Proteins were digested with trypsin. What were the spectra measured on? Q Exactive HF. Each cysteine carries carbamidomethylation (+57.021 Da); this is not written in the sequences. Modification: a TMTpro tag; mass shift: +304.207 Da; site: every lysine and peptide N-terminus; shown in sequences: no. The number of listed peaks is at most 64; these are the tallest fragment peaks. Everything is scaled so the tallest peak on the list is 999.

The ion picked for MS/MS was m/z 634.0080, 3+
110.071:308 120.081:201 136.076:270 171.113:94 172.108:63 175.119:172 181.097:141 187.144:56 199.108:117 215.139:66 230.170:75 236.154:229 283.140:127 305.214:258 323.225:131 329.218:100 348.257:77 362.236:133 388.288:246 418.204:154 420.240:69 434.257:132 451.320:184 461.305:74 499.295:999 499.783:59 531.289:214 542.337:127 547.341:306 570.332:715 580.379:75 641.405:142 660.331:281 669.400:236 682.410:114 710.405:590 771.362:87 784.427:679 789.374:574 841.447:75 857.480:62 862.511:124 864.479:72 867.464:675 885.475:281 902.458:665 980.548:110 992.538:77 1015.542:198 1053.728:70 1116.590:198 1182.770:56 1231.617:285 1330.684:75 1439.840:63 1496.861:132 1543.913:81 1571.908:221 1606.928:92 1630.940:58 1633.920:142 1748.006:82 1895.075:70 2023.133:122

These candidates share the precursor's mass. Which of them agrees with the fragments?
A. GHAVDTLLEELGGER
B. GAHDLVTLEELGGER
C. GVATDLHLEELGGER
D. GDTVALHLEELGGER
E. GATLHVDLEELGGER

Best fit: A

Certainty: confident
Fragment assignments: 110.07 (imm H), 171.11 (int. AV), 175.12 (y1), 181.10 (y3(2+)), 187.14 (int. TL-28), 215.14 (int. TL), 305.21 (whole tag), 362.24 (b1), 418.20 (y4), 499.30 (b2), 499.78 (b7(2+)), 531.29 (y5), 542.34 (a3), 570.33 (b3), 641.41 (a4), 660.33 (y6), 669.40 (b4), 771.36 (y7-18), 784.43 (b5), 789.37 (y7), 857.48 (a6), 867.46 (b6-18), 885.48 (b6), 902.46 (y8), 980.55 (b7-18), 1015.54 (y9), 1116.59 (y10), 1231.62 (y11), 1330.68 (y12)